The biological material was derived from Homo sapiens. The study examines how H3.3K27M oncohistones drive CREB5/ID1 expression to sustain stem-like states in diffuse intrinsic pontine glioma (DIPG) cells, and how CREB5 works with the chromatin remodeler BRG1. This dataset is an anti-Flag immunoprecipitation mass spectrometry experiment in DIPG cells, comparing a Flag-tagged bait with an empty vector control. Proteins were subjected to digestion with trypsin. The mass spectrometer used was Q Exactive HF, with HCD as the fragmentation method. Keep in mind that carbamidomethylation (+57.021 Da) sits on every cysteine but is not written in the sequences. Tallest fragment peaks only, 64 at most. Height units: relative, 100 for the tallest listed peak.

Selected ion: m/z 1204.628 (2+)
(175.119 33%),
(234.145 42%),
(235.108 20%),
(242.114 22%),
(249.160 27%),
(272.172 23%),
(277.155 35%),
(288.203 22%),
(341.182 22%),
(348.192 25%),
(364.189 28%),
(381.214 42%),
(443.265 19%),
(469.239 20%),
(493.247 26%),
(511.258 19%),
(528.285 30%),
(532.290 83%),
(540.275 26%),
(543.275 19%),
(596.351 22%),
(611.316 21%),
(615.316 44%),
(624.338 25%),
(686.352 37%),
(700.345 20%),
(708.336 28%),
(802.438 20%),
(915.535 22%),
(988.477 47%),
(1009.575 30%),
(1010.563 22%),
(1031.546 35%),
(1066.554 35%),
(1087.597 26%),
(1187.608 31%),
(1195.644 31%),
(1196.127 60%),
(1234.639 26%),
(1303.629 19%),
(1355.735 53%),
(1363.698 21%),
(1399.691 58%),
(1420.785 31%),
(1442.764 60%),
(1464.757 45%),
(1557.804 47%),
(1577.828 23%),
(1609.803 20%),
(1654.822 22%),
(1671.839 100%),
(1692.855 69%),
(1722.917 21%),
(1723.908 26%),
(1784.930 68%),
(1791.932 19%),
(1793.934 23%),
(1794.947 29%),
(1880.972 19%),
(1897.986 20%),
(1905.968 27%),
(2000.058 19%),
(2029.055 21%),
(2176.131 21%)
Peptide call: LYSFLLNDSPLNPLLASFFSK and a sodium ion in place of a proton (+21.982 Da), position not fixed by the fragments
Reliability: probable
Runners-up: none close
Protein's organism: Homo sapiens
Precursor neutral mass: 2407.241 Da
Explained peaks: 234.145 [y(2)+], 381.214 [y(3)+], 528.285 [y(4)+], 615.316 [y(5)+], 686.352 [y(6)+], 1009.575 [y(9)+], 1420.785 [y(13)+], 1557.804 [y(14)+], 1671.839 [y(15)+], 1784.930 [y(16)+], 1897.986 [y(17)+], 1066.554 [y(19)++], 277.155 [b(2)+], 364.189 [b(3)+], 511.258 [b(4)+], 624.338 [b(5)+], 988.477 [b(8)+], 1399.691 [b(12)+], 1609.803 [b(14)+], 1722.917 [b(15)+], 1793.934 [b(16)+], 1880.972 [b(17)+], 1654.822 [y(15)-NH3+], 493.247 [b(4)-H2O+], 249.160 [a(2)+], 1195.644 [parent-H2O++], 1196.127 [parent-NH3++], 235.108 [int(SF)], 348.192 [int(SFL)], 1723.908 [b(15)+ 13C], 1794.947 [b(16)+ 13C]